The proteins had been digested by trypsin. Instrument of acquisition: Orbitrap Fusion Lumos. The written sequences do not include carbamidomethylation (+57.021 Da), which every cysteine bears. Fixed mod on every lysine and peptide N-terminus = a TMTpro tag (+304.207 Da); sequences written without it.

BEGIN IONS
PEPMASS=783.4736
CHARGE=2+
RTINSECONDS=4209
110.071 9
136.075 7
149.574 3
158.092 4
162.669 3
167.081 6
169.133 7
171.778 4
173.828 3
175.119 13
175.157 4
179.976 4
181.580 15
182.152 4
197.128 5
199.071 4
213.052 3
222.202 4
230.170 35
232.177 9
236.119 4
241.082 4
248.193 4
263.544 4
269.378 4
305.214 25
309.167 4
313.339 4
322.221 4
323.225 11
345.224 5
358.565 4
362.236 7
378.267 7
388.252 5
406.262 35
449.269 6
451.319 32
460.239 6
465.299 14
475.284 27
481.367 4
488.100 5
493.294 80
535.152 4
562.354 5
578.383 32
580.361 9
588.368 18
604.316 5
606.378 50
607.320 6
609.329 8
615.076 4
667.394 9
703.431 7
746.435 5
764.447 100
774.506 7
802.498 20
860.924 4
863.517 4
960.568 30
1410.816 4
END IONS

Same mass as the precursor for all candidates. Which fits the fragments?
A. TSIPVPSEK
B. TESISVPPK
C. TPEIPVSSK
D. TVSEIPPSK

Option A.

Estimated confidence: 0.99
Ion assignments:
ion	m/z
int PV-CO	169.133
int PV	197.128
intact tag	305.214
a1	378.267
b1	406.262
y1	451.319
a2	465.299
b2-H2O	475.284
b2	493.294
y2-H2O	562.354
a3	578.383
y2	580.361
b3-H2O	588.368
b3	606.378
y3	667.394
b4	703.431
y4-H2O	746.435
y4	764.447
a5	774.506
b5	802.498
y5	863.517
y6	960.568